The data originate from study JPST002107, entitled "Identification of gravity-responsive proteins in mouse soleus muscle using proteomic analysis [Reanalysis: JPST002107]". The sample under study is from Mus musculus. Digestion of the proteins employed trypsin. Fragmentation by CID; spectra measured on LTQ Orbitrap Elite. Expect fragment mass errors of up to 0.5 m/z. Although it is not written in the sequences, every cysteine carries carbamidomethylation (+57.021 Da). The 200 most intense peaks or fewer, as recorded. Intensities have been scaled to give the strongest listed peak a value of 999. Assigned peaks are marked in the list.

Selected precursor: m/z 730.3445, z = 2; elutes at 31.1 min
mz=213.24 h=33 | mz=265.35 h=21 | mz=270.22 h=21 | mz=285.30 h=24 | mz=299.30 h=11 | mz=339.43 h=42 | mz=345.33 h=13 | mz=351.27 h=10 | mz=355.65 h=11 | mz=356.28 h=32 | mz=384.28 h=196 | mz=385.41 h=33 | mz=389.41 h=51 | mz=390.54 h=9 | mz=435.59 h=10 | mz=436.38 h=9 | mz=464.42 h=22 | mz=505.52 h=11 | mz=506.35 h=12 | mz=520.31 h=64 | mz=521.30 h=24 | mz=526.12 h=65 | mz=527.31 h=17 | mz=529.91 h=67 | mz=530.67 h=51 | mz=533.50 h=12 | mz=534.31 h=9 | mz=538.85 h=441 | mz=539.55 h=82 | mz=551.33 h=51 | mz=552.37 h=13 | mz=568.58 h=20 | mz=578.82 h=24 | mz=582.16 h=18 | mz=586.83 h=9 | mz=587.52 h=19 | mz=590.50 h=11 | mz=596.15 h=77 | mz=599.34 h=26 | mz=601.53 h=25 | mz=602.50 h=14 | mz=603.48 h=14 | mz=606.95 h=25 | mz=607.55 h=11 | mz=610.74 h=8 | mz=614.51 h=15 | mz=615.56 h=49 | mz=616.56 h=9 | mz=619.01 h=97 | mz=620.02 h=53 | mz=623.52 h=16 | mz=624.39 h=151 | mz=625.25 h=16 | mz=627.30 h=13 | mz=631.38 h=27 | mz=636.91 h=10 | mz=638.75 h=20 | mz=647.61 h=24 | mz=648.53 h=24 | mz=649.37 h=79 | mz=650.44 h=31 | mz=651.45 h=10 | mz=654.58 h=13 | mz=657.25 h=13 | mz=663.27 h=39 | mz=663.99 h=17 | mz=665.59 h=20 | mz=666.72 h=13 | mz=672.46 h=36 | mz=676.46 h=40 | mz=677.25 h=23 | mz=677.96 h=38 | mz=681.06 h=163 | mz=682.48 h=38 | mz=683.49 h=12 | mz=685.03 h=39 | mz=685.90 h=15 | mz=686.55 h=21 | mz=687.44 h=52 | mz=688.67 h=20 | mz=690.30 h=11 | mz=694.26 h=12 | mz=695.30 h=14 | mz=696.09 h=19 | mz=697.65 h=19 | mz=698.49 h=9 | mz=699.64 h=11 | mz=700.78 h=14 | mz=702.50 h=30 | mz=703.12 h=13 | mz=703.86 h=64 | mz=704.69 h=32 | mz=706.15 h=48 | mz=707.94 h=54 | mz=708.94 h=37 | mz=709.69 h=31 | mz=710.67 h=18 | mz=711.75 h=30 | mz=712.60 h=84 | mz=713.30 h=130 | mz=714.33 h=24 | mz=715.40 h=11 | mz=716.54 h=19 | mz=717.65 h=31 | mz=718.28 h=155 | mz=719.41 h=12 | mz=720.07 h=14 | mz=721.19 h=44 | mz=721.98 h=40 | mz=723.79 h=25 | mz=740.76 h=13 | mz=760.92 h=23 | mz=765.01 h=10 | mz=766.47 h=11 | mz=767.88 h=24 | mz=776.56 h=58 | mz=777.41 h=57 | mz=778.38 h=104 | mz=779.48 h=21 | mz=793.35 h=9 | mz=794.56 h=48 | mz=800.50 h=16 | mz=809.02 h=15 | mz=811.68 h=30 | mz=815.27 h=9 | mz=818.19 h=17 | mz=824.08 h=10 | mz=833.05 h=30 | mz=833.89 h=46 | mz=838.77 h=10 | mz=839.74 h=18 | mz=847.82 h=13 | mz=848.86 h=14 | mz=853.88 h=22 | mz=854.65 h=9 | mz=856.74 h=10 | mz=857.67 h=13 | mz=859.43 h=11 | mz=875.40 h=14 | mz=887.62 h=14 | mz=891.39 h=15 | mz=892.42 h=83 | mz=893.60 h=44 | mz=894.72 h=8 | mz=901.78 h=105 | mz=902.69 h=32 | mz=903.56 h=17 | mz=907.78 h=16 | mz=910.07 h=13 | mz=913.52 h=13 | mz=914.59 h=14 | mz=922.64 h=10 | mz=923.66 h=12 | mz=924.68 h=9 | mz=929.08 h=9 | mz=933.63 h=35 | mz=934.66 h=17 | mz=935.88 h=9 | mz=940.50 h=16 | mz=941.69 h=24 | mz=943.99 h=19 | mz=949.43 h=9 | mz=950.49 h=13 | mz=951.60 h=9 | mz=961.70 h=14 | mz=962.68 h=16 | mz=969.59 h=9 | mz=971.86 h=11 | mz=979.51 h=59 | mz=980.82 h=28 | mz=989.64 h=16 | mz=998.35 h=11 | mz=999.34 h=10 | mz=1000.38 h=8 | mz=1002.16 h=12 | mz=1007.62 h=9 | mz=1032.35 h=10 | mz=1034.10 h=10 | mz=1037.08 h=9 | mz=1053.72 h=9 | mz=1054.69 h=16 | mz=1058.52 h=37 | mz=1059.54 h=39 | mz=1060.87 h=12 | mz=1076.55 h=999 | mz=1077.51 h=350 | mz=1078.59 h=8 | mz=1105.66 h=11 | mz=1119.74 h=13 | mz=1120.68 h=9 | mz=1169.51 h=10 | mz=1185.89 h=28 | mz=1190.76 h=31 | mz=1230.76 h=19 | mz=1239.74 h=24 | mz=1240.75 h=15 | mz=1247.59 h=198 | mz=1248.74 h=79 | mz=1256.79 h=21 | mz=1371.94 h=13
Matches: not identified